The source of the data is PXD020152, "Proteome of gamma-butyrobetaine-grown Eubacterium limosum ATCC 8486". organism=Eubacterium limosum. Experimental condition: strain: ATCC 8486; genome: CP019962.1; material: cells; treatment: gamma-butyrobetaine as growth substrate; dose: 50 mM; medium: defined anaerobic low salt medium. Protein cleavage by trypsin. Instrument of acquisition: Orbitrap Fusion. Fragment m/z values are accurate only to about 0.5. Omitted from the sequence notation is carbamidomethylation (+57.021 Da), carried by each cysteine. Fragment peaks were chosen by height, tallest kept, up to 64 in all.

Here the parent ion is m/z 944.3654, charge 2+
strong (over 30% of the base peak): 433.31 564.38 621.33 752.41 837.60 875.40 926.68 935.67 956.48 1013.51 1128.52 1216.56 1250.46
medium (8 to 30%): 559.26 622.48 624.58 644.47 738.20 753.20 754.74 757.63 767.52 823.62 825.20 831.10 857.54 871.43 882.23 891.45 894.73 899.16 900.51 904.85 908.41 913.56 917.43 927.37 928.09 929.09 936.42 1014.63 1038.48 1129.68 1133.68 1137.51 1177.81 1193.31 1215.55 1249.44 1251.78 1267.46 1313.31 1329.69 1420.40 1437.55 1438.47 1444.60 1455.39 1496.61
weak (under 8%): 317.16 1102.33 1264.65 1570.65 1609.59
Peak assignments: 433.31 -> y5, 559.26 -> b5, 564.38 -> y6, 621.33 -> y7, 622.48 -> y7 isotope, 752.41 -> y8, 837.60 -> y17^2+, 875.40 -> b8, 935.67 -> precursor-H2O^2+, 956.48 -> y10, 1013.51 -> y11, 1014.63 -> y11 isotope, 1128.52 -> y12, 1129.68 -> y12 isotope, 1215.55 -> y13, 1249.44 -> b12-H2O, 1250.46 -> b12-NH3, 1267.46 -> b12, 1329.69 -> y14, 1437.55 -> b14-H2O, 1438.47 -> b14-NH3, 1444.60 -> y15, 1609.59 -> b17-NH3
Match: VDNDDNSN(+0.98)GGFMGMGGGSR
Est. probability: 99%
Modifications: deamidation on N8; Precursor mass error: +0.2 ppm; Matched intensity: 57%; Cleavages seen: 11 of 18; Protein: Alkaline-shock protein (B2M23_01000, A0AAC9W1M5); Position in protein: 153-171; Species: Eubacterium limosum; Residues the ladder does not order: V1-D2, N3-D4, G10-F11, G15-R19